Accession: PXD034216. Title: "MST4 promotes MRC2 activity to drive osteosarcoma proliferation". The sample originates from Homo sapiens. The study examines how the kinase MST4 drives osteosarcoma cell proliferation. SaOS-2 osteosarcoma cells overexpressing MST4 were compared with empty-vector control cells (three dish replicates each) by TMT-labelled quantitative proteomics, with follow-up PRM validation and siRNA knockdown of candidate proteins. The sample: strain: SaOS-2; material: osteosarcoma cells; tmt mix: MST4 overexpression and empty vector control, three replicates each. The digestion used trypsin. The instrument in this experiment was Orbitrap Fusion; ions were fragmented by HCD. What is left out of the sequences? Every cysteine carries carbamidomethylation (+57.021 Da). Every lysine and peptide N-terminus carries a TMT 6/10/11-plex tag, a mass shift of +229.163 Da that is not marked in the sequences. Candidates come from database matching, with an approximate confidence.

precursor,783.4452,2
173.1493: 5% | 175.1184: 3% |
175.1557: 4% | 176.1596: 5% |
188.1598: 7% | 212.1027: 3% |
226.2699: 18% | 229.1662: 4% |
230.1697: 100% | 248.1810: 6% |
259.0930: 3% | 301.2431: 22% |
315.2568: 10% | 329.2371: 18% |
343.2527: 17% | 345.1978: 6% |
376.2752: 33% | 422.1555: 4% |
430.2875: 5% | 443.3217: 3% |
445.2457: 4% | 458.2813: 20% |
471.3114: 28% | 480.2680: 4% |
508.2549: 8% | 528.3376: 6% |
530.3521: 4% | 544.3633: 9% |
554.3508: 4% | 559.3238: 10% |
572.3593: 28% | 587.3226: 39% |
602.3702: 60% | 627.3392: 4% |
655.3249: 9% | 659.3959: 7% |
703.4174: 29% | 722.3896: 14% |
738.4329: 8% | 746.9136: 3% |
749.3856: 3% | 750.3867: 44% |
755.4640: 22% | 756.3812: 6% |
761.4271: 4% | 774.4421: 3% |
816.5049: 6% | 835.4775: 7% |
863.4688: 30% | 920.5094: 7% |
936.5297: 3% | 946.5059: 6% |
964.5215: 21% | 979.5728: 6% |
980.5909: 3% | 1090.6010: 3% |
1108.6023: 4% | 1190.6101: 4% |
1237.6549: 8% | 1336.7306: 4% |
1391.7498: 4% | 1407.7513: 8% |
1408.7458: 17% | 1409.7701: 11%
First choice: VEEYITPEK (0.99)
PTMs: only the fixed ones
Elemental formula: C66[13C]8H118N12[15N]2O22
Calculated monoisotopic mass: 1564.8754 Da
Mass error: +0.3 ppm
Matched intensity: 62%
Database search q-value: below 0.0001
Source protein: Lipoyl synthase, mitochondrial (LIAS, O43766)
Residues: 319-327
Organism: Homo sapiens
Order taken from the database: P7-E8
Peak annotations: whole tag (230.1697), EE internal (259.0930), a1 (301.2431), b1 (329.2371), y1 (376.2752), EEY internal (422.1555), a2 (430.2875), b2 (458.2813), a3 (559.3238), b3 (587.3226), y3 (602.3702), y4 (703.4174), a4 (722.3896), b4 (750.3867), parent-H2O²⁺ (774.4421), y5 (816.5049), a5 (835.4775), b5 (863.4688), b6-H2O (946.5059), b6 (964.5215), y6 (979.5728), y7-H2O (1090.6010), y7 (1108.6023), b8 (1190.6101), y8 (1237.6549)